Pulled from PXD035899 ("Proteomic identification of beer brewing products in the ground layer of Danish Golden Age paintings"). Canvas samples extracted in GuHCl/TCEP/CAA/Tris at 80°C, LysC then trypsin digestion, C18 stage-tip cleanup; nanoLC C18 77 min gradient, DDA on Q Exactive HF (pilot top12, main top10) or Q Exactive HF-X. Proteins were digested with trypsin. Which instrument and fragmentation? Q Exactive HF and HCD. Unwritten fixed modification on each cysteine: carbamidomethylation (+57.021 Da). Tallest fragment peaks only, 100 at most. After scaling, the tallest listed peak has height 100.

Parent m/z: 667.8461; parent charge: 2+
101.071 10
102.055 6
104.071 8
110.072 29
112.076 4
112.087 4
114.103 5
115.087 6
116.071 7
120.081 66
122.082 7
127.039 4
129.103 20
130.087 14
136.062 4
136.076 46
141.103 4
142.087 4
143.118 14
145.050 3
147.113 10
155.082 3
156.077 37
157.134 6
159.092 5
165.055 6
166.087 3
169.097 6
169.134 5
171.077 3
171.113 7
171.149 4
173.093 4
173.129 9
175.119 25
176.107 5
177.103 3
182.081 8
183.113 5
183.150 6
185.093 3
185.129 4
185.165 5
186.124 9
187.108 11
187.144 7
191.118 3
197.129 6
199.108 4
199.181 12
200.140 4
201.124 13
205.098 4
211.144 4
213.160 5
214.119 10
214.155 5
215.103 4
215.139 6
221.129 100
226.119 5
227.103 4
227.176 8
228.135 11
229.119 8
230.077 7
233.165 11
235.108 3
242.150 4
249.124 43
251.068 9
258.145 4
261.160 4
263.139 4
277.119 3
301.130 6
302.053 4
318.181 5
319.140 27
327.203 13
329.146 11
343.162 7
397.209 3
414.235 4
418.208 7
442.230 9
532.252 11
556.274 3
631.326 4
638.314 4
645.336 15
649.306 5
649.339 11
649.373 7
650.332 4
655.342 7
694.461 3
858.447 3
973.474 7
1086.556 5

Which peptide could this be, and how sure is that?
TFIN[Deamidated]NVINVYH, probability 90%; alternatively TFINN[Deamidated]VINVYH, probability 5%

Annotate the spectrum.
a2: 221.129
imm. F: 120.081
imm. Y: 136.076
b2: 249.124
y1: 156.077
imm. H: 110.072
y2: 319.140
y5: 645.336
internal-IN[Deamidated]-CO: 201.124
internal-NVI: 327.203
internal-FI-CO: 233.165
y4: 532.252
internal-N[Deamidated]NV: 329.146
internal-IN: 228.135
internal-NV: 214.119
internal-NV-CO: 186.124
internal-IN[Deamidated]NV: 442.230
internal-IN[Deamidated]: 229.119
internal-N[Deamidated]N: 230.077
y8: 973.474
internal-IN[Deamidated]N: 343.162
y3: 418.208
y2-H2O: 301.130
internal-VI-CO: 185.165
y9: 1086.556
internal-VI: 213.160
internal-FI: 261.160
internal-VY: 263.139
internal-IN-CO: 200.140
y7: 858.447